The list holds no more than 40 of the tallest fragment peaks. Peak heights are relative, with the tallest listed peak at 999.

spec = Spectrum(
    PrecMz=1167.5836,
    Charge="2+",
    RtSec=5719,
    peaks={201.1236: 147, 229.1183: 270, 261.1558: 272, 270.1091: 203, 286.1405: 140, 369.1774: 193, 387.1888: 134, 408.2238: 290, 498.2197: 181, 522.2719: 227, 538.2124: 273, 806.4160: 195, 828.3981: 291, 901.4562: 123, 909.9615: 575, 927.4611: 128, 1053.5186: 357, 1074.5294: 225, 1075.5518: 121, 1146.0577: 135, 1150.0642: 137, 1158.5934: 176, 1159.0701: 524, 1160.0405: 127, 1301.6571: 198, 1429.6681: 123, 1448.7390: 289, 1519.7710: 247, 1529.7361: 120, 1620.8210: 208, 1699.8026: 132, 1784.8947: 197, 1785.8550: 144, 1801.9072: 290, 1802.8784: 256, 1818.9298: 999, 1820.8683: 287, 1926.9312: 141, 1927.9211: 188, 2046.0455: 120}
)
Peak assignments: -
Sequence: no confident match

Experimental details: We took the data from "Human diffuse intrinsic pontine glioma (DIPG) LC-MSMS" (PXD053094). Sample organism: Homo sapiens. Experimental condition: material: anti-Flag immunoprecipitate from whole-cell lysate; extract: Flag affinity pull-down, SDS-PAGE gel bands. The digest was prepared with trypsin. Instrument: Q Exactive HF (fragmentation by HCD).